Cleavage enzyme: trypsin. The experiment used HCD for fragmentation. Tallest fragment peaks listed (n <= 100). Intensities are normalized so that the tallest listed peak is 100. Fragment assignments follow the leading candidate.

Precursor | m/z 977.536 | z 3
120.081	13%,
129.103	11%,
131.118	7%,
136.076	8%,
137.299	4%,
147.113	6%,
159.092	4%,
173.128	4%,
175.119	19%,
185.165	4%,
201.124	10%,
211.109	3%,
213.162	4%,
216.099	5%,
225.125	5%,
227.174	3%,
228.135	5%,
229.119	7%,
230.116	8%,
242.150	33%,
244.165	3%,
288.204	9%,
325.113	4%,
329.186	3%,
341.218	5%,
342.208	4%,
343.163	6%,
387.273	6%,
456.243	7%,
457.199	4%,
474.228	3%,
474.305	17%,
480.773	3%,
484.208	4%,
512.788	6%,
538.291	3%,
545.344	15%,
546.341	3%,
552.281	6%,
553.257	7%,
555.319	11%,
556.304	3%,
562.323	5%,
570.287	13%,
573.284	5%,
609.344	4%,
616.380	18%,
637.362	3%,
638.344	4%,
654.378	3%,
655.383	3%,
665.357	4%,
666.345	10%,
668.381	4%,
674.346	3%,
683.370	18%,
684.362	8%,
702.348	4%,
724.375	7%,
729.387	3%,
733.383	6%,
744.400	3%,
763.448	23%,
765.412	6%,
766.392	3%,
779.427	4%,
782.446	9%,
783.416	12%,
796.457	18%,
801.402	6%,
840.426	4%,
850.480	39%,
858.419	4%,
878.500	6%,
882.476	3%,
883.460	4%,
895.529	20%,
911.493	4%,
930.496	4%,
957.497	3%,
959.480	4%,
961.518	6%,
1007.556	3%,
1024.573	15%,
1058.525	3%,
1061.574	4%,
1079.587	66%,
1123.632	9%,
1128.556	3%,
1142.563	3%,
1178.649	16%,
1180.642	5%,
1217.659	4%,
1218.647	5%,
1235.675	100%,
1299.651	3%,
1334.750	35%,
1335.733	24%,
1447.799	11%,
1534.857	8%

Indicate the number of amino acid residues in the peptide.
Peptide length = 28 residues.

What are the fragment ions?
120.081: imm(F)
173.128: internal SL-CO
175.119: y1
185.165: internal LV-CO
201.124: internal SL
213.162: internal LV
216.099: internal QS
225.125: b2-NH3
227.174: internal LL
228.135: internal QV
229.119: internal DL
230.116: internal TQ
242.150: b2
288.204: y2
341.218: b3
343.163: internal NDL
387.273: y3
456.243: internal NDLL
474.305: y4
480.773: y9-H2O++
545.344: y5
552.281: b5-H2O
553.257: b5-NH3
570.287: b5
609.344: y12-H2O++
616.380: y6
655.383: a6
665.357: b6-H2O
666.345: b6-NH3
683.370: b6
763.448: y7
779.427: b7-NH3
796.457: b7
850.480: y8
878.500: b8-NH3
895.529: b8
961.518: y9-NH3
1007.556: b9-NH3
1024.573: b9
1061.574: y10-H2O
1079.587: y10
1123.632: b10
1178.649: y11
1217.659: y12-H2O
1218.647: y12-NH3
1235.675: y12
1334.750: y13
1534.857: y15

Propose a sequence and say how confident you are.
IQVNDLLVEVDGTSLVGVTQSFAASVLR
Confidence: 99%